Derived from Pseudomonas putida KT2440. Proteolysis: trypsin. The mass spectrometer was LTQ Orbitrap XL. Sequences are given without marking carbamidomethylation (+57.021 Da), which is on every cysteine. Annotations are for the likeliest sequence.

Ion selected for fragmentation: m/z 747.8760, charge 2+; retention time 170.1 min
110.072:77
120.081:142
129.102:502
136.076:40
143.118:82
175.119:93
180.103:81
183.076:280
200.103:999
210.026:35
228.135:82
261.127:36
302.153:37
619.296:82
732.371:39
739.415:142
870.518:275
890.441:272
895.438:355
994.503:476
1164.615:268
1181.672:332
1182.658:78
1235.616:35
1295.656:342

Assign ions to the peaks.
* 619.30 = y5
* 732.37 = y6 +I
* 895.44 = y7 +Y
* 994.50 = y8 +V
* 1164.62 = y10 +GI
* 1295.66 = y11 +M
* 200.10 = b2 +AQ
* 129.10 = y1-H2O
* 183.08 = b2-NH3
* 302.15 = internal-MGI
* 136.08 = immonium Y

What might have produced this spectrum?
AQMGIVYIDEIDK (0.99)